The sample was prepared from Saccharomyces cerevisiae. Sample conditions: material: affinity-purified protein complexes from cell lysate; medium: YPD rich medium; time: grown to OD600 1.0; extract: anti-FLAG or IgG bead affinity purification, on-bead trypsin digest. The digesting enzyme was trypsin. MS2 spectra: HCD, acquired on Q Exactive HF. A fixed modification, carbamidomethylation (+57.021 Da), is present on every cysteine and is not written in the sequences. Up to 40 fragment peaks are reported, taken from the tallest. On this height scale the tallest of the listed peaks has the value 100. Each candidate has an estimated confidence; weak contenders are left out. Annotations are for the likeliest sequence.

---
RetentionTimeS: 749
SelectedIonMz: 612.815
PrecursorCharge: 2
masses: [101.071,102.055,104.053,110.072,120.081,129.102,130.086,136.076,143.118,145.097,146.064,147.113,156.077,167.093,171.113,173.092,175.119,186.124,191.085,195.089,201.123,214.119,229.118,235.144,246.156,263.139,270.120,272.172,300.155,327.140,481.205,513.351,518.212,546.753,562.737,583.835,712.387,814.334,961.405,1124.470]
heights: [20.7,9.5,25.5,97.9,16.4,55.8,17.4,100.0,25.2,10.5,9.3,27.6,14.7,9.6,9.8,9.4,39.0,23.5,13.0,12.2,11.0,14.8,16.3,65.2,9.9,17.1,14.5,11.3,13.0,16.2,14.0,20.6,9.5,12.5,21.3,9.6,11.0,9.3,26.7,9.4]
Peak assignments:
y2 +HN: 270.12
y3 +G: 327.14
b2 +KG: 186.12
immonium E: 102.06
immonium H: 110.07
Best match: KGEELEIVGHN - 0.55
Precursor neutral mass: 1223.615 Da